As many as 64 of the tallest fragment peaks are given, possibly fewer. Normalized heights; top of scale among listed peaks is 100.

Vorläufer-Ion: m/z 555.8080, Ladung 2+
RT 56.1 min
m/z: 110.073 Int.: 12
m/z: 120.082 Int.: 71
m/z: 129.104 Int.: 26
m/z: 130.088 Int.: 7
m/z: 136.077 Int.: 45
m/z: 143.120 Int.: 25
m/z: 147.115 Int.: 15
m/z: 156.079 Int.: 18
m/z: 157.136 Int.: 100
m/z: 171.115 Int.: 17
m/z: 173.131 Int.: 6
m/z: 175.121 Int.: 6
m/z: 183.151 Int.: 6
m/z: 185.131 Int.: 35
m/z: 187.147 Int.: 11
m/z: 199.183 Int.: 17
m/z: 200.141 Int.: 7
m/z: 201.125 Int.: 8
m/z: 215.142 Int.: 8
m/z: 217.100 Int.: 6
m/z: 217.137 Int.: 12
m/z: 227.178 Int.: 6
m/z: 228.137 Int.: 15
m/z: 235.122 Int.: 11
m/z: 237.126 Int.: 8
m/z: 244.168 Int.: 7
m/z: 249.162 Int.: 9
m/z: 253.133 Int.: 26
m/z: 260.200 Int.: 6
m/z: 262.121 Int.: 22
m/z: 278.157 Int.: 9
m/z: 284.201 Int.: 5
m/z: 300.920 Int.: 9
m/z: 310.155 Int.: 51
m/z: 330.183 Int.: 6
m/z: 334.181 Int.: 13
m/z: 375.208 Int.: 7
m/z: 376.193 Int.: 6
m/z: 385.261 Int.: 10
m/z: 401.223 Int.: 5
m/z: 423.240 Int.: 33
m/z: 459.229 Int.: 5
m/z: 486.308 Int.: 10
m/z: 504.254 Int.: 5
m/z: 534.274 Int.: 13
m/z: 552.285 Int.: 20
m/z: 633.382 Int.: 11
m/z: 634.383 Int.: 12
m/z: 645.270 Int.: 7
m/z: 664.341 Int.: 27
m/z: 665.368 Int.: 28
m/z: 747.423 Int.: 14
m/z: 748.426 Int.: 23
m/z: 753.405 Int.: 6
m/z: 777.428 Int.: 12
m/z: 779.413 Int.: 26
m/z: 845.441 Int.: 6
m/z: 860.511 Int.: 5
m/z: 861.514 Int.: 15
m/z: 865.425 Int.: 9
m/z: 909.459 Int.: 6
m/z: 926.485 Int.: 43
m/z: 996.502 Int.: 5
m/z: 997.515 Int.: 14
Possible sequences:
1. LGYIGLTDMK 90%
Modified residues: none | Formula: C50H83N11O15S | Mass error: +20.1 ppm | Cleavages seen: 6 of 9 | Observed mass: 1109.601 Da | Order not fixed by the main ion series: G5-D8
Ion assignments:
136.077	immonium Y
664.341	y6+
129.104	y1-H2O+
143.120	a2+
171.115	b2+
147.115	y1+
997.515	y9+
334.181	b3+
777.428	y7+
278.157	y2+
130.088	y1-NH3+

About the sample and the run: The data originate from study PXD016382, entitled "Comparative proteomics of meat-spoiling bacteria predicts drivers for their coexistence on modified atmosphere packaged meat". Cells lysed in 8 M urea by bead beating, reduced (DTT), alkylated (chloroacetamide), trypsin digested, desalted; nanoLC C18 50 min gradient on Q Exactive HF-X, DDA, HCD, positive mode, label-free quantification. Experimental condition: material: bacterial cells; medium: meat simulation medium; time: exponential growth phase. The protease here was trypsin. Peptides were fragmented with HCD and the spectra were recorded on Q Exactive HF-X.